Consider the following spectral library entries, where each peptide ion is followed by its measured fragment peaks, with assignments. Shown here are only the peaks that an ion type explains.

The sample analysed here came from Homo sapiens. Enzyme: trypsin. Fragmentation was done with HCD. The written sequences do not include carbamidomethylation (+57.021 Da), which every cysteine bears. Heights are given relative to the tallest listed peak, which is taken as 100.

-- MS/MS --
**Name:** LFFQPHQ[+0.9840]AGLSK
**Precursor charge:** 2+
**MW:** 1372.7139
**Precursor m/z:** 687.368
# Ion m/z|intensity|assignment
120.081|31|imm(F)
129.103|4|y1-H2O
130.087|3|y1-NH3
147.113|5|y1
207.125|1|int PH-CO
216.135|1|y2-H2O
233.166|38|a2
234.146|8|y2
235.120|6|int PH
261.161|44|b2
267.150|4|int FF-CO
276.135|20|int FQ
295.145|4|int FF
347.228|1|y3
364.163|3|int PHQ[+0.9840]
371.198|5|y7(2+)
404.252|3|y4
408.230|9|b3
419.726|14|y8(2+)
423.204|5|int FFQ
435.202|1|int PHQ[+0.9840]A
474.750|6|y9-H2O(2+)
475.241|5|y9-NH3(2+)
536.289|2|b4
557.290|8|y10(2+)
586.319|3|y6-H2O
604.330|9|y6
605.306|10|b11-H2O(2+)
630.826|6|y11(2+)
678.856|1|parent-NH3(2+)
741.391|11|y7
820.432|6|y8-H2O
838.445|100|y8
948.496|3|y9-H2O
949.475|12|y9-NH3
966.508|5|y9
1027.498|2|b9
1113.575|19|y10
1140.594|2|b10
1260.632|2|y11
Confidence: 99%

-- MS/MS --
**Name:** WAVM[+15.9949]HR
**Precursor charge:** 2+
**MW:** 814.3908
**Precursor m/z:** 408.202
# Ion m/z|intensity|assignment
110.071|8|imm(H)
112.087|4|imm(R-NH3)
159.092|100|imm(W)
175.119|20|y1
230.129|21|a2
258.124|17|b2
279.644|3|y4(2+)
283.165|2|y5-CH4SO(2+)
295.152|4|y2-NH3
312.178|14|y2
315.164|6|y5(2+)
395.215|13|y3-CH4SO
399.690|33|parent-NH3(2+)
459.214|14|y3
494.284|37|y4-CH4SO
558.282|33|y4
565.322|57|y5-CH4SO
612.297|3|y5-NH3
629.320|51|y5
Confidence: 99%

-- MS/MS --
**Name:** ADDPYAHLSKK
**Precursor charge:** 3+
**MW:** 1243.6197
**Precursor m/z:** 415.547
# Ion m/z|intensity|assignment
110.071|15|imm(H)
129.102|38|y1-H2O
130.086|14|y1-NH3
136.076|16|imm(Y)
147.113|22|y1
159.076|40|a2
185.092|9|int DP-CO
187.071|32|b2
203.066|7|int DD-CO
209.104|3|int AH
213.086|10|int DP
216.135|4|int SK
231.061|9|int DD
233.129|20|int PY-CO
251.150|5|int HL
261.123|9|int PY
275.207|4|y2
302.097|6|b3
315.184|2|y8(3+)
322.187|5|int AHL
328.116|3|int DDP
332.162|3|int PYA
342.214|5|y6(2+)
362.239|14|y3
372.165|7|int YAH
409.222|4|int AHLS
423.745|11|y7(2+)
463.267|5|y8-H2O(2+)
466.274|4|int HLSK
469.219|7|int PYAH
472.271|100|y8(2+)
475.324|11|y4
485.251|3|int YAHL
529.785|16|y9(2+)
582.304|6|int PYAHL
587.301|10|y10(2+)
612.383|19|y5
669.334|6|int PYAHLS
683.418|36|y6
846.481|30|y7
943.534|12|y8
Confidence: 99%

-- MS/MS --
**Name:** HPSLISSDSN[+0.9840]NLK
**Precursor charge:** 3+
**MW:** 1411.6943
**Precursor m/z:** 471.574
# Ion m/z|intensity|assignment
110.072|19|imm(H)
129.103|7|y1-H2O
130.087|5|y1-NH3
147.077|8|int SS-CO
147.113|11|y1
157.061|13|int SS-H2O
167.082|4|int PS-H2O
175.072|16|int SS
185.092|5|int PS
201.124|4|int SL
203.067|13|int SD
230.077|4|int N[+0.9840]N
235.120|100|b2
260.198|14|y2
272.088|7|int SSD-H2O
280.167|11|int PSL-H2O
290.099|4|int SSD
298.177|14|int PSL
304.141|24|b3-H2O
317.110|13|int SN[+0.9840]N
318.180|4|b6(2+)
322.150|12|b3
357.214|6|y3-NH3
374.241|15|y3
380.678|4|y7-H2O(2+)
407.242|14|a4
411.260|4|int PSLI
417.226|54|b4-H2O
432.138|10|int DSN[+0.9840]N
435.236|96|b4
489.268|15|y4
520.327|13|a5
530.310|22|b5-H2O
548.321|39|b5
576.301|59|y5
617.342|16|b6-H2O
635.357|6|b6
673.320|6|y6-H2O
691.328|56|y6
704.378|4|b7-H2O
760.349|7|y7-H2O
778.361|39|y7
847.384|10|y8-H2O
865.393|41|y8
Confidence: 98%